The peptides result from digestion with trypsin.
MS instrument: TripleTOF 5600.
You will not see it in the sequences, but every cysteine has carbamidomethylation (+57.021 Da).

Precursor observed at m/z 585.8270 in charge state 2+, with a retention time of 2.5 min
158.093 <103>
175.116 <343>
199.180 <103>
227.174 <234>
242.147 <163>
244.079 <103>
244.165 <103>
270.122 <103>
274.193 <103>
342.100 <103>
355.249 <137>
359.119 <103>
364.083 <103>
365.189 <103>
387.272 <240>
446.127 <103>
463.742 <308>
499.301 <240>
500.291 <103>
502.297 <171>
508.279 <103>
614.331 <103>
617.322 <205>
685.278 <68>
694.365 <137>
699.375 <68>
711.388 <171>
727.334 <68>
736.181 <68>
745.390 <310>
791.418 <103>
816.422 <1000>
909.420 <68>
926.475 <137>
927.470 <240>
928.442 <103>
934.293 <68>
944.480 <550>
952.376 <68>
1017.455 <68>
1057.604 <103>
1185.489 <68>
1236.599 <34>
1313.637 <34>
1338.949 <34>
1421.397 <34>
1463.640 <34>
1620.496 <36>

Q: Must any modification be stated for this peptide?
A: No, none to report.

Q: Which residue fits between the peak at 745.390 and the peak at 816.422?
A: Gap: 71.032 | Match: alanine (A) | Residue mass: 71.037

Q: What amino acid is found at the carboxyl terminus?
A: Arginine (R).

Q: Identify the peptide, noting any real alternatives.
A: LLQAQDDLVR
Confidence: high

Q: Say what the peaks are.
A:
* 158.09 = y1-17
* 175.12 = y1
* 199.18 = a2
* 227.17 = b2
* 242.15 = internal-LQ
* 359.12 = internal-QDD
* 387.27 = y3
* 463.74 = y8-18^2
* 502.30 = y4
* 617.32 = y5
* 745.39 = y6
* 816.42 = y7
* 926.48 = y8-18
* 944.48 = y8

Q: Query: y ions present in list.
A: y1, y3, y4, y5, y6, y7 and y8.

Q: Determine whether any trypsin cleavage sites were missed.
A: Zero missed sites.

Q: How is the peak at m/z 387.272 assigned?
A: Ion: y3. m/z: 387.272. Corresponds to the last 3 residues (LVR), charge 1+.